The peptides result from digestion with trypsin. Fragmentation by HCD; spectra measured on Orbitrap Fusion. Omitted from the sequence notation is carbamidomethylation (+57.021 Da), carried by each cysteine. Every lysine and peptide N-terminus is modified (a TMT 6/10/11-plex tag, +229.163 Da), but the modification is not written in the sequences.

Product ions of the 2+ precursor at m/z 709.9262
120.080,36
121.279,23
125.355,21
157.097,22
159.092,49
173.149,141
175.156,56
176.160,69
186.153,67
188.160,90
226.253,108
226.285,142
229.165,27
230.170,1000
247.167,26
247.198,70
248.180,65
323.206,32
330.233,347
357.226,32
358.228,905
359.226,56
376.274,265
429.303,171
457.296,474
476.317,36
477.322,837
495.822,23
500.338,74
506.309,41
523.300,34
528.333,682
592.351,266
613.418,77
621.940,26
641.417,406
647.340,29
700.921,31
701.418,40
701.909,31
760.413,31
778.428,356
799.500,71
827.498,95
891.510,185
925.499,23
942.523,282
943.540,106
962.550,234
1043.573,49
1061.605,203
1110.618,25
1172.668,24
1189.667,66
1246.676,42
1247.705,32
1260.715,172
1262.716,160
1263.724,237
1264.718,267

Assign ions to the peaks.
376.274 is y1, 477.322 is y2, 592.351 is y3, 778.428 is y4, 891.510 is y5, 962.550 is y6, 358.228 is b1, 457.296 is b2, 528.333 is b3, 641.417 is b4, 827.498 is b5, 942.523 is b6, 1043.573 is b7, 760.413 is y4-H2O, 925.499 is b6-NH3, 330.233 is a1, 429.303 is a2, 500.338 is a3, 613.418 is a4, 799.500 is a5, 700.921 is precursor-H2O 2+, 159.092 is Imm-W, 230.170 is intact tag, 701.418 is precursor-H2O 2+ isotope

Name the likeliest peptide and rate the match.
{"QVALWDTK": "almost certain"}

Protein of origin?
Coronin-1A (CORO1A, P31146), residues 246 to 253.

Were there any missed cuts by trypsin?
Zero missed sites.